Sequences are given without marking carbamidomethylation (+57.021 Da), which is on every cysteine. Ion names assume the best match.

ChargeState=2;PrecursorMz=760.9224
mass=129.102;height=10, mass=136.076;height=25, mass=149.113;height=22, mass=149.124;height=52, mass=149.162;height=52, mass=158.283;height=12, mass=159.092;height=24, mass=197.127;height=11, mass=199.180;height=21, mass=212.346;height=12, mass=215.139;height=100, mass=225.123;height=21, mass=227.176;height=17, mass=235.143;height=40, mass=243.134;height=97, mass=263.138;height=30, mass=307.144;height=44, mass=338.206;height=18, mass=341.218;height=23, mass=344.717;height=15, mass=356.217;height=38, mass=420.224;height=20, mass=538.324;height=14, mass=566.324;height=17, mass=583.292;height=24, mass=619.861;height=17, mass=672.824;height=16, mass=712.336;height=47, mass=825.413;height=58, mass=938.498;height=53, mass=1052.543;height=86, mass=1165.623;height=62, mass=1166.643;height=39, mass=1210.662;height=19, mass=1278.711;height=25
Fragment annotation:
307.144	y2 +CK
420.224	y3 +L
583.292	y4 +Y
712.336	y5 +E
825.413	y6 +I
938.498	y7 +L
1052.543	y8 +N
1165.623	y9 +L
1278.711	y10 +L
243.134	b2 +EL
356.217	b3 +L
129.102	y1-H2O
225.123	b2-H2O
338.206	b3-H2O
566.324	b5-NH3
215.139	a2
199.180	int LL-CO
227.176	int LL
341.218	int LLN
136.076	imm(Y)
ID: ELLLNLIEYLCK
Estimated confidence: 0.99
Calculated mass: 1519.8320 Da
Intensity explained: 68%
Cleavages seen: 9 of 11
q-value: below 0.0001
Precursor neutral mass: 1519.830 Da

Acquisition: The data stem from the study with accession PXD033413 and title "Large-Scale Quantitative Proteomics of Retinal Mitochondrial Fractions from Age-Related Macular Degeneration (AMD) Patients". Sample species: Homo sapiens. Sample details: material: retinal pigment epithelium, organelle-enriched fraction; clinical group: no AMD (Minnesota Grading System stage 1). Cleavage enzyme: trypsin. The measurements were made on Orbitrap Fusion Lumos.